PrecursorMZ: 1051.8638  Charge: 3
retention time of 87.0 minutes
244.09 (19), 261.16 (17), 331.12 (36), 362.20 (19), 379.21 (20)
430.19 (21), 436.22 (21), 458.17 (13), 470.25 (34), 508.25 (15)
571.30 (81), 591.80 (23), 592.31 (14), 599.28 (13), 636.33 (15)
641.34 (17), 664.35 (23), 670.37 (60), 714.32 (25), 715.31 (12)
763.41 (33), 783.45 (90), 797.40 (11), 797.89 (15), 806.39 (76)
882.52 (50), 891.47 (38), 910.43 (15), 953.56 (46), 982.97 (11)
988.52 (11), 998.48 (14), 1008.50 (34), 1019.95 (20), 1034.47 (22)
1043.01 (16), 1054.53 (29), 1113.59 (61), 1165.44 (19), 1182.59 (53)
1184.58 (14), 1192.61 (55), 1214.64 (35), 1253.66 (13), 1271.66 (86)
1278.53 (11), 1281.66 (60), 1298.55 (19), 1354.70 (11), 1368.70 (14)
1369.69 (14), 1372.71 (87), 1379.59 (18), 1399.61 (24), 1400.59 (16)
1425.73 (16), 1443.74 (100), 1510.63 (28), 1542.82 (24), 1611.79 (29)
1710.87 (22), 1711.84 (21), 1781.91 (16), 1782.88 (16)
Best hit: AIADGVHVQYQVSNEVATGTC(+57.02)AVLVTGTHR
Confidence: high
PTMs: carbamidomethylation on C21
Formula: C134H217N41O45S
Calculated monoisotopic mass: 3152.5673 Da
Error: +0.7 ppm
Share of listed intensity explained: 70%
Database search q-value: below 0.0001
Protein match: Adenosine kinase (692855, Q2F635)
Location: 107-136
Taxon: Bombyx mori
Fragment annotation: NE internal (244.09); SNE internal (331.12); VSNE internal (430.19); y_4 (470.25); y_5 (571.30); b_11^2+ (591.80); y_12^2+ (636.33); b_12^2+ (641.34); b_7 (664.35); y_6 (670.37); b_8 (763.41); y_7 (783.45); b_15-NH3^2+ (797.89); b_15^2+ (806.39); y_8 (882.52); b_9 (891.47); y_9 (953.56); b_10 (1054.53); y_10 (1113.59); b_11 (1182.59); y_11 (1214.64); y_12-H2O (1253.66); y_12 (1271.66); b_12 (1281.66); y_13-H2O (1354.70); b_13 (1368.70); y_13 (1372.71); y_14-H2O (1425.73); y_14 (1443.74); y_15 (1542.82); b_15 (1611.79); b_16 (1710.87); b_17 (1781.91)

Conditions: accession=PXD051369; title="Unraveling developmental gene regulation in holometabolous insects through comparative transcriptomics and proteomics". The sample was sourced from Bombyx mori. Sample conditions: material: whole animal; time: pupa, day 3 post-pupation; stage: pupa. The protease used was trypsin. Note that the data were acquired on Orbitrap Exploris 480 with HCD fragmentation.